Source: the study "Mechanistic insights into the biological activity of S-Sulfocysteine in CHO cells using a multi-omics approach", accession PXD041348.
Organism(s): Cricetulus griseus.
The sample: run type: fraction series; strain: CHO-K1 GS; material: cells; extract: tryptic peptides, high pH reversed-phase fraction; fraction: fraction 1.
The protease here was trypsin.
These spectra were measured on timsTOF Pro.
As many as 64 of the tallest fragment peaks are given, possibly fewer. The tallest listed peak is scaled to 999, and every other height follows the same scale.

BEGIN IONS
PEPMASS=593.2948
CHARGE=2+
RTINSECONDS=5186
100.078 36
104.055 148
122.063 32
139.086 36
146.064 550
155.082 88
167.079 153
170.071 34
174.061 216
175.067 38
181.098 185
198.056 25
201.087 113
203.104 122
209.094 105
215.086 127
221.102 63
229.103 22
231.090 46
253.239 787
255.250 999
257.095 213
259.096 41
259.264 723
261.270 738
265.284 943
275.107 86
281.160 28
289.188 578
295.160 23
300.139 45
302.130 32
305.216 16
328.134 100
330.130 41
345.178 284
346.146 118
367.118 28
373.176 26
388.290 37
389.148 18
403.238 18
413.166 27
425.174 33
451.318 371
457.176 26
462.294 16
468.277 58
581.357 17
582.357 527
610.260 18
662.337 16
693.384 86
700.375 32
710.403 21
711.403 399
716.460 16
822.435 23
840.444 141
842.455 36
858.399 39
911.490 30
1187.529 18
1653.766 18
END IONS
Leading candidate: (+42.01)-MTAEEMK(+304.21)
Reliability: high
Alternatives: none in contention
Elemental formula: C43[13C]7H85N9[15N]2O17S2; Calculated mass: 1184.5742 Da; Error: +0.7 ppm; Cleavages seen: 6 of 6; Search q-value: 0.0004; Precursor neutral mass: 1184.575 Da
Matched peaks:
451.32,y1
582.36,y2
711.40,y3
840.44,y4
911.49,y5
174.06,b1
275.11,b2
346.15,b3
693.38,y3-H2O
822.44,y4-H2O
257.10,b2-H2O
328.13,b3-H2O
457.18,b4-H2O
146.06,a1
330.13,internal AEE
104.06,Imm-M
305.22,tag ion